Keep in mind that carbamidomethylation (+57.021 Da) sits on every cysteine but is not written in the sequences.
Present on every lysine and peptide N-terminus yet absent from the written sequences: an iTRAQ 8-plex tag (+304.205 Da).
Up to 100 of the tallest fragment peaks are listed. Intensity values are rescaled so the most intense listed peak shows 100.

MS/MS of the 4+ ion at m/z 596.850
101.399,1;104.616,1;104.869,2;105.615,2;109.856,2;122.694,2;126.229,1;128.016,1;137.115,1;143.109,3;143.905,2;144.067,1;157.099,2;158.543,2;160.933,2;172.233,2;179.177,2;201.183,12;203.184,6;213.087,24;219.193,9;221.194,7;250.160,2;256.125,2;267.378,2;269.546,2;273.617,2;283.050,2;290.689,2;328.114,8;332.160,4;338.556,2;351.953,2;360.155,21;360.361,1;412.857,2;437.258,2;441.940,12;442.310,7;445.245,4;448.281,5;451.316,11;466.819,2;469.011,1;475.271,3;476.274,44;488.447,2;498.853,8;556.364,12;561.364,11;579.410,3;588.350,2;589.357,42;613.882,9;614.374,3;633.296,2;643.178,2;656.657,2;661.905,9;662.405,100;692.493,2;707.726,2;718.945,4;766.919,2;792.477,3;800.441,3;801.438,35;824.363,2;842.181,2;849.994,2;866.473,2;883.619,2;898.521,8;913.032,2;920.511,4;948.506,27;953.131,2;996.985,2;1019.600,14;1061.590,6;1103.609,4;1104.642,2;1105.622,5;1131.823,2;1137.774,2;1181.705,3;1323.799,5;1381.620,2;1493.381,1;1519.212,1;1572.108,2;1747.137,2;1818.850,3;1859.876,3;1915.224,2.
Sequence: GNIPDFIPDDIKK (prob. 0.99)
Mods: only the fixed ones
Chemical formula: C88[13C]21H178N25[15N]3O30
Share of listed intensity explained: 69%
Cleavages seen: 11 of 12
Observed mass: 2383.371 Da
Order taken from the database: G1-N2
Assigned peaks: {"PD internal": 213.087, "PDD internal": 328.114, "PDF internal": 360.155, "y6+++": 441.940, "y2++": 442.310, "a2": 448.281, "y1": 451.316, "b2": 476.274, "y3++": 498.853, "y4++": 556.364, "a3": 561.364, "b3": 589.357, "y5++": 613.882, "y5++ iso1": 614.374, "y6++": 662.405, "y7++": 718.945, "y8++": 792.477, "b5": 801.438, "y9++": 849.994, "y2": 883.619, "y10++": 898.521, "a6": 920.511, "b6": 948.506, "b7": 1061.590, "y6": 1323.799}

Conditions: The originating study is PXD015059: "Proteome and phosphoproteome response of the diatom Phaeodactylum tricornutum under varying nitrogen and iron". Taxon: Phaeodactylum tricornutum. The diatom Phaeodactylum tricornutum was grown under varying iron levels over a diel cycle, or under short-term nitrogen changes with different nitrogen sources. The proteome and phosphoproteome were profiled with iTRAQ labelling to find phosphorylation changes tied to nutrient status. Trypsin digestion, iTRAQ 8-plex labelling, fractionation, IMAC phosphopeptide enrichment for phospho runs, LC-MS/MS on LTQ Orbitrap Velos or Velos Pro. Sample conditions: material: cells; fraction: fraction 1. Instrument used: LTQ Orbitrap Velos.